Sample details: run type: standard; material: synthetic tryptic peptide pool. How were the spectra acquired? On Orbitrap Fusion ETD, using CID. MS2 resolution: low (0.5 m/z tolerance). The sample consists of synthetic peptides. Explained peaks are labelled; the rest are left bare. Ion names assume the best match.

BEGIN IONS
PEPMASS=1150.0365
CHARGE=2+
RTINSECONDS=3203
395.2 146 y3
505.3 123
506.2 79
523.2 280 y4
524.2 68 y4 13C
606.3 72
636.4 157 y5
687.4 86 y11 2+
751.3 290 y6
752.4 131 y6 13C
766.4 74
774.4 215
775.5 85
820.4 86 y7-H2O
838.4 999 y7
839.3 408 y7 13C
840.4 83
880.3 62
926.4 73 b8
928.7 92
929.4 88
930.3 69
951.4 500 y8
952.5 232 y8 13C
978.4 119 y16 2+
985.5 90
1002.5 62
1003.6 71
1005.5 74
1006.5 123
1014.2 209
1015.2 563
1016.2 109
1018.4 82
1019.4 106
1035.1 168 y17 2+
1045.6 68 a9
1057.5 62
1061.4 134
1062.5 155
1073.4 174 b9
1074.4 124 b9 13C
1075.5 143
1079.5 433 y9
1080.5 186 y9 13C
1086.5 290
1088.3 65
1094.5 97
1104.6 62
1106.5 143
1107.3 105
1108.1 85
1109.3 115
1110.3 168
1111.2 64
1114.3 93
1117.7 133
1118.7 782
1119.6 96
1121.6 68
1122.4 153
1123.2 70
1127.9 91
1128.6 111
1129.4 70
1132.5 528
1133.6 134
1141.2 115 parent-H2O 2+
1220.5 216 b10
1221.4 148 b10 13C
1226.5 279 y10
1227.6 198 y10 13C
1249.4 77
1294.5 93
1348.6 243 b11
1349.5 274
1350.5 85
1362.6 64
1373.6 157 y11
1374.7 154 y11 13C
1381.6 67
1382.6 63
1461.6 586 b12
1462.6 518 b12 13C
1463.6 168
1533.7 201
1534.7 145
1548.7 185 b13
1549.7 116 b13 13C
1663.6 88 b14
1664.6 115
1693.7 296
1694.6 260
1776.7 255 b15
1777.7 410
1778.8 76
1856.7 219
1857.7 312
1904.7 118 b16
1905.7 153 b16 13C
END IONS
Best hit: MVLNVYCCFFQISDIQTM(ox)K (98%)
Mods: oxidation on M18; Formula: C102H159N23O29S4; Calculated monoisotopic mass: 2298.0557 Da; Matched intensity: 47%; Backbone bonds with an ion: 11 of 18; Measured neutral mass: 2298.058 Da; Order not shown by the fragments: M1-V2, N4-C8, T17-K19